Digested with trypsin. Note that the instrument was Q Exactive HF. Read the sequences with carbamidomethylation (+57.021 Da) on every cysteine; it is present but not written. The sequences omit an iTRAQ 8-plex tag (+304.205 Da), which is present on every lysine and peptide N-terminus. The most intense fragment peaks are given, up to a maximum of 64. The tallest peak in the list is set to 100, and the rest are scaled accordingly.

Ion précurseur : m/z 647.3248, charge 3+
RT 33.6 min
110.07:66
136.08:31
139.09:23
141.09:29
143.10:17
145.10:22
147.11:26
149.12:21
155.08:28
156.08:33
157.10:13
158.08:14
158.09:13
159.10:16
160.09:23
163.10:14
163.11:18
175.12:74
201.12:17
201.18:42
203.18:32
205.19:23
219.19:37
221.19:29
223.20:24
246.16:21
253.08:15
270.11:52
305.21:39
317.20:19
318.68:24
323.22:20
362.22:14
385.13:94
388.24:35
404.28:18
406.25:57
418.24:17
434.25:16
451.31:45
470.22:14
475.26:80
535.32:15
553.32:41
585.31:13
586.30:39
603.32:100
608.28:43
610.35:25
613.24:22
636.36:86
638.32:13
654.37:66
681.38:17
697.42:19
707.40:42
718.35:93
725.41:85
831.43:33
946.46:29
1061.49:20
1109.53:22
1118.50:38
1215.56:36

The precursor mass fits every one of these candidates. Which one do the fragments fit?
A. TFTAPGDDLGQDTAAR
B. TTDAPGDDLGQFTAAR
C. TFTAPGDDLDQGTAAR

TFTAPGDDLDQGTAAR (C).

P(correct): 99%
Annotated peaks: 175.12 y1, 246.16 y2, 317.20 y3, 418.24 y4, 475.26 y5, 603.32 y6, 718.35 y7, 831.43 y8, 946.46 y9, 1061.49 y10, 1118.50 y11, 1215.56 y12, 608.28 y12²⁺, 406.25 b1, 553.32 b2, 654.37 b3, 725.41 b4, 1109.53 b8, 158.09 y1-NH3, 585.31 y6-H2O, 586.30 y6-NH3, 535.32 b2-H2O, 636.36 b3-H2O, 707.40 b4-H2O, 697.42 a4, 155.08 int. PG, 270.11 int. PGD, 385.13 int. PGDD, 613.24 int. PGDDLD